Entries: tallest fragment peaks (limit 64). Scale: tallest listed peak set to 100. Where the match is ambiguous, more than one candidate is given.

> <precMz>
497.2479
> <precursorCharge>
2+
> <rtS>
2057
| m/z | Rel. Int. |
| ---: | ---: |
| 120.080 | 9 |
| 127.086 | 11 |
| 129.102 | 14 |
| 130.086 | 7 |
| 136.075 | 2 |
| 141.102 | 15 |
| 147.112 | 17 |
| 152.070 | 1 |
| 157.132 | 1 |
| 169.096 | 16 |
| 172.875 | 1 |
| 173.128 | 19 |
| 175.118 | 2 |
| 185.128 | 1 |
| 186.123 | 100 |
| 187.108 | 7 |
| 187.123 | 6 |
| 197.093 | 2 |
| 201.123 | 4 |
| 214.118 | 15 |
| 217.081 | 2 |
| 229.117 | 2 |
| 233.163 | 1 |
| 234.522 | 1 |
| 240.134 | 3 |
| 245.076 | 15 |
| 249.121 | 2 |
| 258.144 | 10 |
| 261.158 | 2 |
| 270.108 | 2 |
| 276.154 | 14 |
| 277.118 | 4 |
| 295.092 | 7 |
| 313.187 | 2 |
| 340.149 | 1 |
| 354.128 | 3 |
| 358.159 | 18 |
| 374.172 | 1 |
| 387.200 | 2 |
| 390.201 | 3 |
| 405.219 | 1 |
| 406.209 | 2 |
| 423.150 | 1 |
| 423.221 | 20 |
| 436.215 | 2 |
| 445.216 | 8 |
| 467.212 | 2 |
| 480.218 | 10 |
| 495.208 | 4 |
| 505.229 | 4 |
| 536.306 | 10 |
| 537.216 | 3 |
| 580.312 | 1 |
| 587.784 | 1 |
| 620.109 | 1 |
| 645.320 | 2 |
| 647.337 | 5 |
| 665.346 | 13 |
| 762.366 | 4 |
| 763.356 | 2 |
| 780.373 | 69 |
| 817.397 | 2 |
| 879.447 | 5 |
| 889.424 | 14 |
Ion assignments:
y1 +K	147.11
y2 +E	276.15
y3 +F	423.22
y4 +L	536.31
y5 +E	665.35
y6 +D	780.37
y7 +V	879.45
b2 +NV	214.12
y1-H2O	129.10
y1-NH3	130.09
y2-H2O	258.14
y5-H2O	647.34
y6-H2O	762.37
b2-NH3	197.09
a2	186.12
internal DE-CO	217.08
internal LF-CO	233.16
internal DE	245.08
internal FE-CO	249.12
internal LF	261.16
internal FE	277.12
internal DEL-H2O	340.15
internal DEL	358.16
internal ELF	390.20
internal DELF	505.23
imm(F)	120.08
Peptide call: NVDELFEK
Confidence: secure, 99%
Competing matches: none in contention
Molecular formula: C44H68N10O16
Monoisotopic mass: 992.4815 Da
Matched intensity: 69%
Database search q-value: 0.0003
Protein match: COP9 signalosome complex subunit 1 (csn-1, Q9GS00)
Residues: 430-437
Protein's organism: Caenorhabditis elegans
Order not fixed by the main ion series: none

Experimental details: The sample is from Caenorhabditis elegans. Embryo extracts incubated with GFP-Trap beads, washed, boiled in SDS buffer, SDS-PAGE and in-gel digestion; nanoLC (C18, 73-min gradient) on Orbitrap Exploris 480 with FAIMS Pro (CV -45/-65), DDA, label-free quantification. Conditions of this sample: material: embryos; treatment: heat stress (26 °C); extract: GFP-Trap immunoprecipitation. The enzyme used for digestion was trypsin. These are HCD spectra acquired on Orbitrap Exploris 480.